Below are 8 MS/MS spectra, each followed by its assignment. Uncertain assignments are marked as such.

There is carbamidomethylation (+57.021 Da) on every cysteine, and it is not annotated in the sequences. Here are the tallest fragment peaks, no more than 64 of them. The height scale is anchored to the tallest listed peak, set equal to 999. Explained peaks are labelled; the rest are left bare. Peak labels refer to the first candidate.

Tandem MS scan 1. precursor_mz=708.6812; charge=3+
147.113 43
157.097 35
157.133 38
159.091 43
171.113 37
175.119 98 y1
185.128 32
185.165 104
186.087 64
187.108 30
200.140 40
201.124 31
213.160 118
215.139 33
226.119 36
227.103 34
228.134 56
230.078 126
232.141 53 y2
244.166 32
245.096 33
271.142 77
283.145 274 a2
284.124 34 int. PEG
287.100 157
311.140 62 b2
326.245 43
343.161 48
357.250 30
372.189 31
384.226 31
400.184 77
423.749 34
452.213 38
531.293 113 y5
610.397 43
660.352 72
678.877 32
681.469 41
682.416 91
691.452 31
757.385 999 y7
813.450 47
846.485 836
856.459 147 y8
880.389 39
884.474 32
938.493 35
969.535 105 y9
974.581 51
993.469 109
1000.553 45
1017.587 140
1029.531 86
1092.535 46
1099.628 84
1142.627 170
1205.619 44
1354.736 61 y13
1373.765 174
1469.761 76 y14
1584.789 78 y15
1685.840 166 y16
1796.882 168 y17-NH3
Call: YFQTDN[Deamidated]AADKLVPEGIEGR
Assignment confidence: very high, 98%
Formula: C93H142N24O33
Mass error: +2.2 ppm
Matched intensity: 39%
Protein match: Inosine-5'-monophosphate dehydrogenase (guaB, A0A330EP11)
Residues whose order the peaks leave open: Y1-F2, A7-K10, P13-E14, G15-E17

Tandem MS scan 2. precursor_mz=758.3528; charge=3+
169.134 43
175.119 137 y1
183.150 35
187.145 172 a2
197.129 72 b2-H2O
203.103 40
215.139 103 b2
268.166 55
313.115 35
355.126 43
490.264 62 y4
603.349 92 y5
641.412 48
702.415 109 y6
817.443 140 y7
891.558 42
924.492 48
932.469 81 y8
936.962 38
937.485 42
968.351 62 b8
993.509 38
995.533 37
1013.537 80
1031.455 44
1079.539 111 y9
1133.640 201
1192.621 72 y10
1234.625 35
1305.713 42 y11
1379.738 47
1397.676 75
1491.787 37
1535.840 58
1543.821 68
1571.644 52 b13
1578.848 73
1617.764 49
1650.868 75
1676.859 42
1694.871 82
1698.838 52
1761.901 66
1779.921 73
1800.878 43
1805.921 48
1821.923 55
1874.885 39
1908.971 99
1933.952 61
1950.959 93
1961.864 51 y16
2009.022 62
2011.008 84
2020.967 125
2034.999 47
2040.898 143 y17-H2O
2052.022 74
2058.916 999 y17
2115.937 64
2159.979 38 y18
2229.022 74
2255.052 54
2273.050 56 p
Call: LTPSNCQELLFDDVLSVER, carrying a calcium ion in place of two protons (+37.947 Da) at an undetermined site
Assignment confidence: high, 90%

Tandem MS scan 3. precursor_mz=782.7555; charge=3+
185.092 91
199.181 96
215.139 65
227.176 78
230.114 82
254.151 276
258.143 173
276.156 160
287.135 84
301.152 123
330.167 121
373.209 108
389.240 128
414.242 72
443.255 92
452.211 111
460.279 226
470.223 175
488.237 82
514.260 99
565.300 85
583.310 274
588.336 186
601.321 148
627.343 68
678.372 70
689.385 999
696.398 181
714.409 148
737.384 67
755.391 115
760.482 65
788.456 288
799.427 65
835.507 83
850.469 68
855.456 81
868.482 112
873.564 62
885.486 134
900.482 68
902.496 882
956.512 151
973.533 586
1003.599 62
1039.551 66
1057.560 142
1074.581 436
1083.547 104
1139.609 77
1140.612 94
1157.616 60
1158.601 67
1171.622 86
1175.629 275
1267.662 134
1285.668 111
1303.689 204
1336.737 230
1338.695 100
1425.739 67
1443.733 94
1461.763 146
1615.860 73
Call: no confident match

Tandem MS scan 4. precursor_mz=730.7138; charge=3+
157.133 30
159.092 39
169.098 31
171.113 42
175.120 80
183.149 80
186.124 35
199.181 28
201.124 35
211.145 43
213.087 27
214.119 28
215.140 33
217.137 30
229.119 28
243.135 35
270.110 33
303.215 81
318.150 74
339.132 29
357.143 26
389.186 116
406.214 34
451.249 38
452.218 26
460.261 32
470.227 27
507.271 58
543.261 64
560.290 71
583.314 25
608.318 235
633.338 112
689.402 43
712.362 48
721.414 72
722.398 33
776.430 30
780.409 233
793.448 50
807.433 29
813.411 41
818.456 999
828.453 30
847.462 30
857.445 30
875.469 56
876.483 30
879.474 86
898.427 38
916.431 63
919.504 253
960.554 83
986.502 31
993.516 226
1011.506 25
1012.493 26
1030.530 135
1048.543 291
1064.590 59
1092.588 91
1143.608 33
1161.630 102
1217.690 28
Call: no peptide assigned

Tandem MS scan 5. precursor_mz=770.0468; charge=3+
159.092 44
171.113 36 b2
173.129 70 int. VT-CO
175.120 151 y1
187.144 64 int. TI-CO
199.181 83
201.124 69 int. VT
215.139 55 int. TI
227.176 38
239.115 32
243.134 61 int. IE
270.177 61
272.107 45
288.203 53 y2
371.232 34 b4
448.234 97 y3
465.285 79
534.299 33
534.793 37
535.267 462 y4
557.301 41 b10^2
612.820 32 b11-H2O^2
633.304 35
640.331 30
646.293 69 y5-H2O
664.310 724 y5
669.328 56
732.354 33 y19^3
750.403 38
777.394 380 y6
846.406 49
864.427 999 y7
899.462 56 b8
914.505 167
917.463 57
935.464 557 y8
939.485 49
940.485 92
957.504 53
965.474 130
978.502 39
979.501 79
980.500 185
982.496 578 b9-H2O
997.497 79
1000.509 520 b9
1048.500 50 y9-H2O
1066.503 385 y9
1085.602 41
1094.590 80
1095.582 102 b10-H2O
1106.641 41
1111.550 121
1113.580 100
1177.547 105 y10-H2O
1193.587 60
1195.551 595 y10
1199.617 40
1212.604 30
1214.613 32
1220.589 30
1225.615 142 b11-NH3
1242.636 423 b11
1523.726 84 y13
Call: IGVTK[Carbamyl]QDNTIEMASLESCIR
Assignment confidence: moderate, 75%

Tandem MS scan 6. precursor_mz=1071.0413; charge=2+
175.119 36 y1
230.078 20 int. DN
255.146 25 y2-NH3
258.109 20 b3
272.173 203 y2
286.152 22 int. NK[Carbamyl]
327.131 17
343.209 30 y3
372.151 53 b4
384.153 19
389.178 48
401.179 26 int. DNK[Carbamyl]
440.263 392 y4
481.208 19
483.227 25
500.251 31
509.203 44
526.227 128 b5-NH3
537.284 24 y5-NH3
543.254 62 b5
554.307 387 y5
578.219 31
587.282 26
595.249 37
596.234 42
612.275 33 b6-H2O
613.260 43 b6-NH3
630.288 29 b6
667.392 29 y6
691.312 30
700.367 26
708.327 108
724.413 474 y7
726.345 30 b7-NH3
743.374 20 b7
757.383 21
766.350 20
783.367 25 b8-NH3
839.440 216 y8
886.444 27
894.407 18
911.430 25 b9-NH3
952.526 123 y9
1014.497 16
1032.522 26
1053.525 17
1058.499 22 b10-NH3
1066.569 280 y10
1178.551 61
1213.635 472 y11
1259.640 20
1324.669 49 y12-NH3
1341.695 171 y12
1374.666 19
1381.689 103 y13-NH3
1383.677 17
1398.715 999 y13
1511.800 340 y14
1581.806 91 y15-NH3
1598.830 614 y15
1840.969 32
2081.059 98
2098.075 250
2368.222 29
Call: AADNK[Carbamyl]SLGQFNLDGINPAPR
Assignment confidence: high, 90%
Formula: C91H145N29O31
Mass error: +0.9 ppm
Matched intensity: 83%
Protein match: Chaperone protein DnaK (dnaK, A0A156Q0I9)
Residues whose order the peaks leave open: A1-D3

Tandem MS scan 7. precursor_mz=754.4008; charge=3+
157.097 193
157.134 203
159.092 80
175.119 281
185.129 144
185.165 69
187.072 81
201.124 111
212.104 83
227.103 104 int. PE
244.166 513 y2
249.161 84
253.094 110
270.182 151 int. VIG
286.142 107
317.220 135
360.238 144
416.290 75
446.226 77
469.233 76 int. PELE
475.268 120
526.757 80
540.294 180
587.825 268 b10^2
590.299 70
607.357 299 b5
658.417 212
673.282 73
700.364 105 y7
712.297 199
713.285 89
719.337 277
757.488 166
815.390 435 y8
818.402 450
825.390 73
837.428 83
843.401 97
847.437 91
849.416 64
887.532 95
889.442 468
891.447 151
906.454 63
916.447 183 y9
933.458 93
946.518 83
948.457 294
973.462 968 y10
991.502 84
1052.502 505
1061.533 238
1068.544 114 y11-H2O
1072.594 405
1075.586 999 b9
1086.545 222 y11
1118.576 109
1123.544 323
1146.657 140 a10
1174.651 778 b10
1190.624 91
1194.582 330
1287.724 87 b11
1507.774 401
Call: LKDLHPELEVIGTN[Deamidated]GDNAVPK picked at isotope +1
Assignment confidence: low, 40%

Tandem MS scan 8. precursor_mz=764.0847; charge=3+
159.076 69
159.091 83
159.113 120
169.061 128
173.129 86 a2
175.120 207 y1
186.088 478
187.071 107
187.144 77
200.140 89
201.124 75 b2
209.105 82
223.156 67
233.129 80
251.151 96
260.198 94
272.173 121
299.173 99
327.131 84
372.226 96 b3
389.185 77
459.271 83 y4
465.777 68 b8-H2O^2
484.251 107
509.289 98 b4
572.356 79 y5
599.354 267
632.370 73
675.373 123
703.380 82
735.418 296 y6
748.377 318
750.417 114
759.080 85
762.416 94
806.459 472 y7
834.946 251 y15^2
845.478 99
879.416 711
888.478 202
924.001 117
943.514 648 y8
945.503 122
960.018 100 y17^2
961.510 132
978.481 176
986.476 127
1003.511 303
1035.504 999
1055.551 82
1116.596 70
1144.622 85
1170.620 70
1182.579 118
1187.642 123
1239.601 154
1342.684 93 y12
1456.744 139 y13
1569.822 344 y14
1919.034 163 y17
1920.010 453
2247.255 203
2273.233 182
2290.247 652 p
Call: SLK[Carbamyl]HIVINGDNLHAYLGVQR
Assignment confidence: high, 85%
Formula: C101H164N32O29
Mass error: -0.8 ppm
Matched intensity: 34%
Residues whose order the peaks leave open: S1-L2, G9-L12, G17-Q19

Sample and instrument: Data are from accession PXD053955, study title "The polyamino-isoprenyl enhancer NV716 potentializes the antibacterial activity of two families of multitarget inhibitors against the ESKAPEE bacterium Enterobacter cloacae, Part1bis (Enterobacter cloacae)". The sample was taken from Enterobacter cloacae. Proteins were digested with trypsin. MS/MS acquired on Q Exactive Plus. Peaks come from MaxQuant's processed lists, in which most multiply charged fragments are given as 1+.